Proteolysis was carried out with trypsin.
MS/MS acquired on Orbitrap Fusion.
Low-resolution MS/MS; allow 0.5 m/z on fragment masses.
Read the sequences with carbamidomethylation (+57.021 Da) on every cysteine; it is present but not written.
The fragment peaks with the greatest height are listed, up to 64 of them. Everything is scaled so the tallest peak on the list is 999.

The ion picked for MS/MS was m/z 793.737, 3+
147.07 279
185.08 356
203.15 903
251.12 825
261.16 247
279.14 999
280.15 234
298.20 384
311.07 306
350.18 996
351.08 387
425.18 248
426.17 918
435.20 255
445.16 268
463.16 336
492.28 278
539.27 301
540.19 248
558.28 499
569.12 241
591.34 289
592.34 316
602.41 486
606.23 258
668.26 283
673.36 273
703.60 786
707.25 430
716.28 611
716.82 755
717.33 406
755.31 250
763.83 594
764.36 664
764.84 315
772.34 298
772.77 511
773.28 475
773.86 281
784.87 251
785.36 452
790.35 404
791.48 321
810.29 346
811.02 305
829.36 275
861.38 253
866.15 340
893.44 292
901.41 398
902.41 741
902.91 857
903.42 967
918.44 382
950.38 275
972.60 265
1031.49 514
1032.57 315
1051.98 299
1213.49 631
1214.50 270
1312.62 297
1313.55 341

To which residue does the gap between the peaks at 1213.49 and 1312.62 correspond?
gap=99.13; residue=valine (V); residue mass=99.07

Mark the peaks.
147.07 -> y1 +K | 558.28 -> y5 | 1213.49 -> y11 | 1312.62 -> y12 +V | 810.29 -> y15^2 +LGH | 902.91 -> y17^2 +PS | 279.14 -> b2 +FM | 350.18 -> b3 +A | 463.16 -> b4 +I | 893.44 -> y17-18^2 | 261.16 -> b2-18 | 445.16 -> b4-18 | 251.12 -> a2 | 435.20 -> a4 | 673.36 -> y6 or b6 | 1051.98 -> b20-17^2 or b20-18^2 | 1214.50 -> y11 13C

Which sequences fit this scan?
FMAILPSLGHVGEGHCDGQILK
Confidence in the match: 99%

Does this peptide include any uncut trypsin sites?
No site was missed.